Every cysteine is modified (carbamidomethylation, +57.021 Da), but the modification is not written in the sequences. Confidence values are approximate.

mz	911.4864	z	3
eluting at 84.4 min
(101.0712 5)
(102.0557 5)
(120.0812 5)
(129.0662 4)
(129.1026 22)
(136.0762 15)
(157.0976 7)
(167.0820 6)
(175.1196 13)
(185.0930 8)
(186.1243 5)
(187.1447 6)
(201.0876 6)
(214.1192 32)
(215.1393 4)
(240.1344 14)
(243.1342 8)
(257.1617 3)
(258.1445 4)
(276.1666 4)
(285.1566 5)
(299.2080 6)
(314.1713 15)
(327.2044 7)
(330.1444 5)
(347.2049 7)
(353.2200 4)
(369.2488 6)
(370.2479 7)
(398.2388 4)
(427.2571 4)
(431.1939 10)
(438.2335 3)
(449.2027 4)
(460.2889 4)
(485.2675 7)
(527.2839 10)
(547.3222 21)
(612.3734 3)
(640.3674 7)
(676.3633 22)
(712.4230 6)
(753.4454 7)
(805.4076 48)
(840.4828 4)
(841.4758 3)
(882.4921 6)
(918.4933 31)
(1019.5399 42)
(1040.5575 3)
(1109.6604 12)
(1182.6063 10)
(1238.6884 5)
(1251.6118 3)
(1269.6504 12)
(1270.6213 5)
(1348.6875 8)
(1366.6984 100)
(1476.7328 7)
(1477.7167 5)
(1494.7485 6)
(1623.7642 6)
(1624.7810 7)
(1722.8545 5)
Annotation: 175.1196 -> y1, 276.1666 -> y2, 347.2049 -> y3, 460.2889 -> y4, 547.3222 -> y5, 676.3633 -> y6, 805.4076 -> y7, 918.4933 -> y8, 1019.5399 -> y9, 1182.6063 -> y10, 1366.6984 -> y12, 1494.7485 -> y13, 1722.8545 -> y15, 214.1192 -> b3, 327.2044 -> b4, 398.2388 -> b5, 527.2839 -> b6, 640.3674 -> b7, 753.4454 -> b8, 882.4921 -> b9, 1109.6604 -> b11, 1251.6118 -> y11-H2O, 1348.6875 -> y12-H2O, 1476.7328 -> y13-H2O, 1477.7167 -> y13-NH3, 186.1243 -> a3, 299.2080 -> a4, 370.2479 -> a5, 612.3734 -> a7, 129.1026 -> int GV-CO, 157.0976 -> int GV, 167.0820 -> int PS-H2O, 185.0930 -> int PS, 187.1447 -> int TI-CO, 201.0876 -> int AE, 215.1393 -> int TI, 240.1344 -> int EK-H2O, 243.1342 -> int EL, 258.1445 -> int EK, 314.1713 -> int LAE, 427.2571 -> int LAEL, 449.2027 -> int PSYT, 101.0712 -> immonium Q, 102.0557 -> immonium E, 136.0762 -> immonium Y
Rank 1: GGVLAELLEKVEQPSYTIEESIATR
Probability correct: 0.99
Alternatives: none close
Monoisotopic mass: 2731.4280 Da
Error: +3.4 ppm
Intensity explained: 85%
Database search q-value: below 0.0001
Protein match: Transketolase (tkt, A0A0B7GWP7)
Protein positions: 334-358
Observed mass: 2731.437 Da
Stretches of unproven order: G1-V3, P14-S15

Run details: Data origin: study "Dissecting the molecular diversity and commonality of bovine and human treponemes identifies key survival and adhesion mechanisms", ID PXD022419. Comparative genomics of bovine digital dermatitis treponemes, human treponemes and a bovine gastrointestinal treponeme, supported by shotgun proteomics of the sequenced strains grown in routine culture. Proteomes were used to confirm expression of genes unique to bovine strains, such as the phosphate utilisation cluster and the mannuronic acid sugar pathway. The sample: material: cell pellet. Protein cleavage by trypsin. Acquisition was done on Q Exactive.